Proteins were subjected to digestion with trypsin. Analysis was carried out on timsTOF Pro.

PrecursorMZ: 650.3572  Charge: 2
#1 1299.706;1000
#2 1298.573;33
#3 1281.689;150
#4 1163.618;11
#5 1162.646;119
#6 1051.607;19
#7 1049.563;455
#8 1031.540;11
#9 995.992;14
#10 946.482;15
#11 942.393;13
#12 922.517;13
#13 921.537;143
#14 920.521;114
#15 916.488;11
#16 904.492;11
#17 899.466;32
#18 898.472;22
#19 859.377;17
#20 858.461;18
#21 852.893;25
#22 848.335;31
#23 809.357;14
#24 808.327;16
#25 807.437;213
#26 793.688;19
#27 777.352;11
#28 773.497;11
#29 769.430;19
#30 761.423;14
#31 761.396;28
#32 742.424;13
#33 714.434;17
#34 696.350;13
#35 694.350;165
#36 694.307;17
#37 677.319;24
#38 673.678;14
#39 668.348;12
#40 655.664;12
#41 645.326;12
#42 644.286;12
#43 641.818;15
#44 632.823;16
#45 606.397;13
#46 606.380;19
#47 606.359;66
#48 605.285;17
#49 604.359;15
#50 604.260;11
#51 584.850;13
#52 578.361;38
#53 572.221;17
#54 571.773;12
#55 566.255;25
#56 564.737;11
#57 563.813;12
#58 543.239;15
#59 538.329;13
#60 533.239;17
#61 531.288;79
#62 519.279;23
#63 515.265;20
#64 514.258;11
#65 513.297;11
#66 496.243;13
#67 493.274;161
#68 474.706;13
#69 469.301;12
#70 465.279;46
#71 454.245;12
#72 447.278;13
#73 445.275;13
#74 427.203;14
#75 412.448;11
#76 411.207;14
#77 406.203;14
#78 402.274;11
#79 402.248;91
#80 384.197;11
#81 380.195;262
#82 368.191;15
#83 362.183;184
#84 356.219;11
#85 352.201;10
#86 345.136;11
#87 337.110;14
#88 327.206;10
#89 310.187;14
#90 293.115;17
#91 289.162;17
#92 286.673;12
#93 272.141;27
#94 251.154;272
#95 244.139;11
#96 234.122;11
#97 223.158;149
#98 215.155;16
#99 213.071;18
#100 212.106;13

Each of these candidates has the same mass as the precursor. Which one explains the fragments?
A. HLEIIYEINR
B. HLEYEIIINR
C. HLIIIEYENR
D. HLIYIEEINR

Which one? A, HLEIIYEINR. Series b and y, matched ions: 14 for A, 8 for B, 4 for C and 8 for D.

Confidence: firm, 99%
Labelled peaks: 223.158 is a2 | 251.154 is b2 | 289.162 is y2 | 293.115 is internal-YE | 352.201 is a3 | 356.219 is internal-LEI | 362.183 is b3-H2O | 380.195 is b3 | 402.248 is y3 | 465.279 is a4 | 469.301 is internal-LEII | 493.274 is b4 | 514.258 is y4-NH3 | 519.279 is internal-EIIY | 531.288 is y4 | 606.359 is b5 | 677.319 is y5-NH3 | 694.350 is y5 | 769.430 is b6 | 807.437 is y6 | 898.472 is b7 | 920.521 is y7 | 1031.540 is y8-H2O | 1049.563 is y8 | 1162.646 is y9 | 1299.706 is prec